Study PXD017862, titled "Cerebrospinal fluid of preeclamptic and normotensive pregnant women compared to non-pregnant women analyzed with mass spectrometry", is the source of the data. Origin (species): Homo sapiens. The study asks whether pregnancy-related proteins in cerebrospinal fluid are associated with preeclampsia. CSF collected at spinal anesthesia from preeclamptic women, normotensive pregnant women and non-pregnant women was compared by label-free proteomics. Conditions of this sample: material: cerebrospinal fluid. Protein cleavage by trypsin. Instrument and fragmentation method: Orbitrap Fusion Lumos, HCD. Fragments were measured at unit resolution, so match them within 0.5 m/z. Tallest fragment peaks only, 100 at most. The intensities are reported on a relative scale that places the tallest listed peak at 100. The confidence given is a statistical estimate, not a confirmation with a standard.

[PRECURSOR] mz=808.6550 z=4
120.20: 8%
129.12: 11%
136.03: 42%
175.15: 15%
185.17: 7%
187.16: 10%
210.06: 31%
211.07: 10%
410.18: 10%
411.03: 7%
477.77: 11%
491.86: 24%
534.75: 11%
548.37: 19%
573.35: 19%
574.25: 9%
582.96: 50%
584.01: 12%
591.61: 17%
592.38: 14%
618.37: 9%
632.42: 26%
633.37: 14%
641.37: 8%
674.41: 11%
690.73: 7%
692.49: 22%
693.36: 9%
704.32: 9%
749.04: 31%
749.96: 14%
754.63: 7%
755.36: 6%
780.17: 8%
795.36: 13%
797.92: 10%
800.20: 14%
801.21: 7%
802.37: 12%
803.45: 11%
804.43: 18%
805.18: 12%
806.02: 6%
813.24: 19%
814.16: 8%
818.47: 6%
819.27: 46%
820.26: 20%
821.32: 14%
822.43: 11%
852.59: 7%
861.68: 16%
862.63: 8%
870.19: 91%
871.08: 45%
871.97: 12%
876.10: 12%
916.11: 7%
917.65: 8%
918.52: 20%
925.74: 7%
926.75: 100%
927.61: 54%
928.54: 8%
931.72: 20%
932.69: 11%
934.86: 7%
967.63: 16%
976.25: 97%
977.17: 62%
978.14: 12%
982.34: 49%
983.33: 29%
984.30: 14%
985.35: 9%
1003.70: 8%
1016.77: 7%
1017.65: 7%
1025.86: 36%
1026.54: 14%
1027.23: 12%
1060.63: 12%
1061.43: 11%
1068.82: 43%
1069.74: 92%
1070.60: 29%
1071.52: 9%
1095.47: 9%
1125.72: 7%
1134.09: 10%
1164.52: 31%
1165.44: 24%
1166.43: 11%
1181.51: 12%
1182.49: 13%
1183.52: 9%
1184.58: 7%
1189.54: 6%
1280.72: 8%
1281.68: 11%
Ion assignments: a1 at 129.12 | Imm-Y at 136.03 | y1 at 175.15 | b7 2+ at 410.18 | b8 2+ at 491.86 | b9 2+ at 548.37 | y5 at 573.35 | y5 M+1 at 574.25 | y16 3+ at 618.37 | y6 at 674.41 | y12 2+ at 692.49 | b6 at 704.32 | y13 2+ at 749.04 | y7 or b7-NH3 at 802.37 | y14 2+ at 813.24 | b7 at 819.27 | b7 M+1 at 820.26 | y15 2+ at 870.19 | b16-H2O 2+ at 916.11 | y16 2+ at 926.75 | y8 at 931.72 | y8 M+1 at 932.69 | y17 2+ at 976.25 | b8 at 982.34 | b8 M+1 at 983.33 | y18-H2O 2+ at 1016.77 | y18 2+ at 1025.86 | y9 at 1068.82 | b9 at 1095.47 | y20 2+ at 1125.72 | b10-H2O at 1164.52 | b10-H2O M+1 at 1165.44 | b10 at 1182.49 | b10 M+1 at 1183.52 | y11 at 1280.72 | b11 at 1281.68
Best match: RM(+15.99)PCAEDYLSVVLNQLCVLHEKTPVSDR 0.80; alternatively RMP(+15.99)CAEDYLSVVLNQLCVLHEKTPVSDR 0.20
From protein: Albumin (ALB, P02768)
Position in protein: 469-496
Neutral mass: 3230.591 Da